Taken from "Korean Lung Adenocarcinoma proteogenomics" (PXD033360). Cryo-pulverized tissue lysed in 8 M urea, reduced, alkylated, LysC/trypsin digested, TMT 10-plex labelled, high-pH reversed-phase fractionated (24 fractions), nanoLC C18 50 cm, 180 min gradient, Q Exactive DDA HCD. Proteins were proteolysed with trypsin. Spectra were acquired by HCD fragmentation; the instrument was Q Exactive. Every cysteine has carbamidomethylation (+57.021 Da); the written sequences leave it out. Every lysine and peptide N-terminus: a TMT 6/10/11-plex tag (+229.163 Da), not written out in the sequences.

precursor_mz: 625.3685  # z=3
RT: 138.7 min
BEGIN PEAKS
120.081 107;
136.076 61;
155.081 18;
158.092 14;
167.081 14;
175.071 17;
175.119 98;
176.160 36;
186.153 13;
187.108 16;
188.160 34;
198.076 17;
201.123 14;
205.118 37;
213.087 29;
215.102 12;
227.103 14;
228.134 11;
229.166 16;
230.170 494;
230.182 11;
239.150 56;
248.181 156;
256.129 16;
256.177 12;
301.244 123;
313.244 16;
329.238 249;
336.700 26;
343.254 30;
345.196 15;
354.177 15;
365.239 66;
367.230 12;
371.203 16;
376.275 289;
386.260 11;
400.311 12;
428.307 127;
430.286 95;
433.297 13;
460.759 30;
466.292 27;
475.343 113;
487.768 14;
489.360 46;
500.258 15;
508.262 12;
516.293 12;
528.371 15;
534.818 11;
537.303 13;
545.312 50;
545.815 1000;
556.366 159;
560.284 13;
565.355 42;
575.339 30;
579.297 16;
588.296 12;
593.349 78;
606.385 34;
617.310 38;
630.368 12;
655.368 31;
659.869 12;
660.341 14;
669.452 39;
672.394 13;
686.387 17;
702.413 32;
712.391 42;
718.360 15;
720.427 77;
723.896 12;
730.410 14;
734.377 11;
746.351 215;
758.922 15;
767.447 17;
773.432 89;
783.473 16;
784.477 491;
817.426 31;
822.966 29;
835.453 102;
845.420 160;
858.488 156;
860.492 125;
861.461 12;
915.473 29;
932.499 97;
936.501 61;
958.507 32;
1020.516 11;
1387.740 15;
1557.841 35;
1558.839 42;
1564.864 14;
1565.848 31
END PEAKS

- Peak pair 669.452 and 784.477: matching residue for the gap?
  It works out to 115.025, which fits aspartate (D) (residue mass 115.027).

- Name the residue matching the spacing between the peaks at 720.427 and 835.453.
  The gap amounts to 115.026; the matching residue is aspartate (D) at residue mass 115.027.

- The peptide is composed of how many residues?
  Peptide length = 12 residues.

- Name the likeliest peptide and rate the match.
  1. VVQLDVRDNMVK (prob. 99%)

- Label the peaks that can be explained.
  m/z 376.275: y1 +K
m/z 475.343: y2 +V
m/z 606.385: y3 +M
m/z 720.427: y4 +N
m/z 835.453: y5 +D
m/z 545.815: y7 2+ +VR
m/z 659.869: y9 2+ +LD
m/z 723.896: y10 2+ +Q
m/z 773.432: y11 2+ +V
m/z 329.238: b1 +V
m/z 428.307: b2 +V
m/z 556.366: b3 +Q
m/z 669.452: b4 +L
m/z 784.477: b5 +D
m/z 702.413: y4-H2O
m/z 487.768: y6-NH3 2+
m/z 537.303: y7-NH3 2+
m/z 767.447: b5-NH3
m/z 301.244: a1
m/z 400.311: a2
m/z 528.371: a3
m/z 187.108: internal DV-CO
m/z 215.102: internal DV
m/z 228.134: internal VQ
m/z 256.177: internal VR
m/z 371.203: internal DVR
m/z 230.170: whole tag

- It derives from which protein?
  Apoptosis-inducing factor 1, mitochondrial (AIFM1, O95831), residues 233 to 244.